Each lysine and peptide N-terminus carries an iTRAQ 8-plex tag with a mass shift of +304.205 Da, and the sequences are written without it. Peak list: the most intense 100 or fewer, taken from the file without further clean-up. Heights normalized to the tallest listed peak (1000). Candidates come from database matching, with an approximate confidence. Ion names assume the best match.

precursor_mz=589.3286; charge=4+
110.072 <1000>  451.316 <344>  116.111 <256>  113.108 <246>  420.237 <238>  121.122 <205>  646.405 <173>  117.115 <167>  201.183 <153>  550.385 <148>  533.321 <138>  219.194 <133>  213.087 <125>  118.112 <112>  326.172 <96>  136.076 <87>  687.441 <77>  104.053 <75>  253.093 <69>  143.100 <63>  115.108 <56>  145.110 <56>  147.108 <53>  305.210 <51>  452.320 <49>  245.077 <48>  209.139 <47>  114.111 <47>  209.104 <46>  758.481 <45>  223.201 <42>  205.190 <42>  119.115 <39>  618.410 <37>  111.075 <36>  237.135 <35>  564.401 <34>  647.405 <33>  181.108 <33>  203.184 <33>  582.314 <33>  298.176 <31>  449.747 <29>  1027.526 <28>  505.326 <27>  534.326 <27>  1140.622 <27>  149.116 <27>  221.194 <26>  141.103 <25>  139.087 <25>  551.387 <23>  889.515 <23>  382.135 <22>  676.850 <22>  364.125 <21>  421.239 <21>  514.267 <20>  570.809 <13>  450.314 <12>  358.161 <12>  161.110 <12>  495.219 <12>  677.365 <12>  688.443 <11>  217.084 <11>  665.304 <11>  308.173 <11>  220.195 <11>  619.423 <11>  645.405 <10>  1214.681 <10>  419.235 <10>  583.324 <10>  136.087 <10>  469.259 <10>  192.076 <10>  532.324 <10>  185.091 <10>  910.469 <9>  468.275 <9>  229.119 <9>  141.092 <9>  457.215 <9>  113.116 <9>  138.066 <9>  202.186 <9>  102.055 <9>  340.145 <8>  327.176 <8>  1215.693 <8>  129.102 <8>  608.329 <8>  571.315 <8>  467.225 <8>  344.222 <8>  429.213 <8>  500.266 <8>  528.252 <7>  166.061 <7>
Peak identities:
- y1 +K, 451.316
- y2 +V, 550.385
- y3 +H, 687.441
- y3 2+, 344.222
- y4 +A, 758.481
- y5 +M, 889.515
- y8 +PDL, 1214.681
- b1 +D, 420.237
- b2 +L, 533.321
- b3 +L, 646.405
- b5 2+ +HD, 449.747
- b6 +E, 1027.526
- b6 2+, 514.267
- b7 +L, 1140.622
- b7 2+, 570.809
- b9 2+ +PD, 676.850
- a2, 505.326
- a3, 618.410
- PD-CO internal, 185.091
- HV-CO internal, 209.139
- PD internal, 213.087
- DL internal, 229.119
- HV internal, 237.135
- DE internal, 245.077
- HD internal, 253.093
- LPD internal, 326.172
- DEL-H2O internal, 340.145
- DEL internal, 358.161
- HDE-H2O internal, 364.125
- HDE internal, 382.135
- LHDE internal, 495.219
- PDLMAH internal, 665.304
- imm. E, 102.055
- imm. M, 104.053
- imm. H, 110.072
- whole tag, 305.210
- reporter, 113.108
- reporter, 113.116
- reporter, 114.111
- reporter, 115.108
- reporter, 116.111
- reporter, 117.115
- reporter, 118.112
- reporter, 119.115
- reporter, 121.122
- imm. H isotope, 111.075
- LPD internal isotope, 327.176
- b1 isotope, 421.239
- y1 isotope, 452.320
- b2 isotope, 534.326
- y2 isotope, 551.387
- b7 2+ isotope, 571.315
- b3 isotope, 647.405
- y3 isotope, 688.443
- y8 isotope, 1215.693
ID: DLLHDELPDLMAHVK, probability 0.99
Modifications: only the fixed ones; Molecular formula: C91[13C]14H172N26[15N]2O30S; Monoisotopic mass: 2353.2925 Da; Precursor error: -3.1 ppm; Intensity explained: 79%; Species: Acanthochromis polyacanthus; Neutral mass: 2353.285 Da

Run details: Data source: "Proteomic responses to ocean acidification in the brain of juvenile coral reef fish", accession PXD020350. In terms of species, the sample is from Acanthochromis polyacanthus. Conditions of this sample: material: whole brain; time: juvenile, 5 weeks old; extract: protein, tryptic peptides, SCX fractionated; mixed channels: control and elevated CO2 (short-term, long-term, inter-generational) for sensitive and tolerant parental phenotypes. Proteolysis: trypsin. The peptides were measured on Q Exactive HF.